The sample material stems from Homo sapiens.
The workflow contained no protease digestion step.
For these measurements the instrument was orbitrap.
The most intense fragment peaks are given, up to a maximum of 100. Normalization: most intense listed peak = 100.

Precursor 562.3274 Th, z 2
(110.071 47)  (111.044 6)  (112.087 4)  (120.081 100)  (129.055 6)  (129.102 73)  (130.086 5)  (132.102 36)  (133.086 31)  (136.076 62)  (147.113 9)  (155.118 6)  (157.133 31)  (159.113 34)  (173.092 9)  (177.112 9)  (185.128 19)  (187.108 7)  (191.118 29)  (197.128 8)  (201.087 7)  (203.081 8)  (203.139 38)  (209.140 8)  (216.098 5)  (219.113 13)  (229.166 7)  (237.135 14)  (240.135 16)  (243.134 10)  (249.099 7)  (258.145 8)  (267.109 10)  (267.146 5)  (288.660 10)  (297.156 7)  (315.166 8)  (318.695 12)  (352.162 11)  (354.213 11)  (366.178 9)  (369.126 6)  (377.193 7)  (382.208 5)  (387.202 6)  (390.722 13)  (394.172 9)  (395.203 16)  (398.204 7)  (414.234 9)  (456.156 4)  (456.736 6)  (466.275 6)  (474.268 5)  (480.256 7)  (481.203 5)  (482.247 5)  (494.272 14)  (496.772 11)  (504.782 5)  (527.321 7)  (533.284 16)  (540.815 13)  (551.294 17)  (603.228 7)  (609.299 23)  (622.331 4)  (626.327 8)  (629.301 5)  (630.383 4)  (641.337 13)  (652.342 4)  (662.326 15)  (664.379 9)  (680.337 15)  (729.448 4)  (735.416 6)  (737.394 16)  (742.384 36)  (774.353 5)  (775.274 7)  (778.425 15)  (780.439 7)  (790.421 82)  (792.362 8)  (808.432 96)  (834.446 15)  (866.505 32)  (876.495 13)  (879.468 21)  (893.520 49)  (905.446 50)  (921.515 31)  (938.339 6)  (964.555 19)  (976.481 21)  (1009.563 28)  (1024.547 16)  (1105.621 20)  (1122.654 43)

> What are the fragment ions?
y(1) (132.102), y(2) (203.139), y(6) (630.383), y(7) (729.448), y(8) (866.505), b(2) (258.145), b(3) (395.203), b(4) (494.272), b(5) (609.299), b(6) (737.394), b(7) (808.432), b(8) (921.515), y(2)-H2O (185.128), b(2)-H2O (240.135), b(3)-H2O (377.193), b(7)-H2O (790.421), a(4) (466.275), a(7) (780.439), a(8) (893.520), int(DKA) (315.166), int(HVD) (352.162), int(EHV) (366.178), int(VDKA) (414.234), int(HVDK) (480.256), int(EHVD) (481.203), imm(H) (110.071)

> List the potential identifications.
KEHVDKAIAL [99%]

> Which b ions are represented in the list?
b2, b3, b4, b5, b6, b7 and b8.

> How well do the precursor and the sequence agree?
The calculated m/z is 562.3271, so the error is +0.5 ppm.

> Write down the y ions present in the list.
y1, y2, y6, y7 and y8.

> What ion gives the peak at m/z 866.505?
For m/z 866.505, the assignment is y(8): the last 8 residues (HVDKAIAL), charge 1+.